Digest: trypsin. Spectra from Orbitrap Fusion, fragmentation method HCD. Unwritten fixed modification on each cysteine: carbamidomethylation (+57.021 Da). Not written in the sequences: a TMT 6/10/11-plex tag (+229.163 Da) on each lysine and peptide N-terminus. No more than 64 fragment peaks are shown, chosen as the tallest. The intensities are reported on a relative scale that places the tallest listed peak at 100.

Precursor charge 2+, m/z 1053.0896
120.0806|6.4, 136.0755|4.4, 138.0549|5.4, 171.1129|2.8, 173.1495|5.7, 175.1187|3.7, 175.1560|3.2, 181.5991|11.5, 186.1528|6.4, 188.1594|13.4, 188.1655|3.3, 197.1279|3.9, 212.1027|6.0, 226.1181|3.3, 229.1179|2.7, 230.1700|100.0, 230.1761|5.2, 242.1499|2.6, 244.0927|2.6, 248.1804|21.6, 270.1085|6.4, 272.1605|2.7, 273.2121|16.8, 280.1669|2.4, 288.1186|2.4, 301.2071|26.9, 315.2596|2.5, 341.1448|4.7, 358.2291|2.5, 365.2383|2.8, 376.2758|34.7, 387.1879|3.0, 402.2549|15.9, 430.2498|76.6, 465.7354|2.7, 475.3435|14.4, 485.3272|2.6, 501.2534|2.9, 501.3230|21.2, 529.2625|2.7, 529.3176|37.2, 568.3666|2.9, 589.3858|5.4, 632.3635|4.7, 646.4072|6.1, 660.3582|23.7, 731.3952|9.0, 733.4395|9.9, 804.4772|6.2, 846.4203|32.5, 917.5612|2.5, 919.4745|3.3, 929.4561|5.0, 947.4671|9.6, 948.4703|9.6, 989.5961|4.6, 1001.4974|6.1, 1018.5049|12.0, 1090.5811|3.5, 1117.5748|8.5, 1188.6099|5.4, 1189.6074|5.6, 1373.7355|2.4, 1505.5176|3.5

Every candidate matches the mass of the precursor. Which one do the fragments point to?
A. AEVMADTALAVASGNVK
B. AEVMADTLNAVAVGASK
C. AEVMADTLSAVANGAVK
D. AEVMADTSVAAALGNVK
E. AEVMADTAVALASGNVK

Answer E: AEVMADTAVALASGNVK.

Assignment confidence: 99%
Assignments: int. AV at 171.11, int. EV at 229.12, cleaved tag at 230.17, int. AVA at 242.15, int. ADT-H2O at 270.11, int. TAV at 272.16, a1+ at 273.21, int. ADT at 288.12, b1+ at 301.21, y1+ at 376.28, int. DTAV at 387.19, a2+ at 402.25, b2+ at 430.25, y2+ at 475.34, a3+ at 501.32, b3+ at 529.32, y3+ at 589.39, a4+ at 632.36, y4+ at 646.41, b4+ at 660.36, b5+ at 731.40, y5+ at 733.44, y6+ at 804.48, b6+ at 846.42, y7+ at 917.56, a7+ at 919.47, b7-H2O+ at 929.46, b7+ at 947.47, b7+ isotope at 948.47, b8+ at 1018.50, b9+ at 1117.57, b10+ at 1188.61, b10+ isotope at 1189.61